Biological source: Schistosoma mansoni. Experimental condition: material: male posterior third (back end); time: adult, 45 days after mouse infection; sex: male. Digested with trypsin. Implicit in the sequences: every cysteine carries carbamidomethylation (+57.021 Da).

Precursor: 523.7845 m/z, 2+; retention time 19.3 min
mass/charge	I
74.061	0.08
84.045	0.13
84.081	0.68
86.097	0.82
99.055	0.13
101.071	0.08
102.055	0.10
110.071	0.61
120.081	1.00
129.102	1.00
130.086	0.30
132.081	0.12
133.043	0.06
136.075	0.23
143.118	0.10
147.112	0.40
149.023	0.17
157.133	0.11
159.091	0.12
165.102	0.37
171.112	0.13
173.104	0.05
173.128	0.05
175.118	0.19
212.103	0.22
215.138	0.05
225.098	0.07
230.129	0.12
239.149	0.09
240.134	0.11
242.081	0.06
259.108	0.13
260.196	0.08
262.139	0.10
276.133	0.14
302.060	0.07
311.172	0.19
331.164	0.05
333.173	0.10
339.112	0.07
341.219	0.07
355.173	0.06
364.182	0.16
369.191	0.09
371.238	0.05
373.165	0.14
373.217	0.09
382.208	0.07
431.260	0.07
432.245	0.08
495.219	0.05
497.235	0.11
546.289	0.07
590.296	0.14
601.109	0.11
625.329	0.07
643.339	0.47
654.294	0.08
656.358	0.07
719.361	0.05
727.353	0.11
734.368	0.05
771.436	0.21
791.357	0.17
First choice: FQKPNVADK
Probability: 99%
Mods: none | Elemental formula: C47H75N13O14 | Monoisotopic mass: 1045.5556 Da | Measured neutral mass: 1045.554 Da
Ions assigned:
* 84.045 = immonium Q-NH3
* 84.081 = immonium K-NH3
* 101.071 = immonium Q
* 120.081 = immonium F
* 129.102 = y1-H2O
* 130.086 = y1-NH3
* 147.112 = y1
* 259.108 = b2-NH3
* 262.139 = y2
* 276.133 = b2
* 311.172 = internal PNV
* 333.173 = y3
* 382.208 = internal PNVA
* 432.245 = y4
* 497.235 = internal PNVAD
* 546.289 = y5
* 625.329 = y6-H2O
* 643.339 = y6
* 771.436 = y7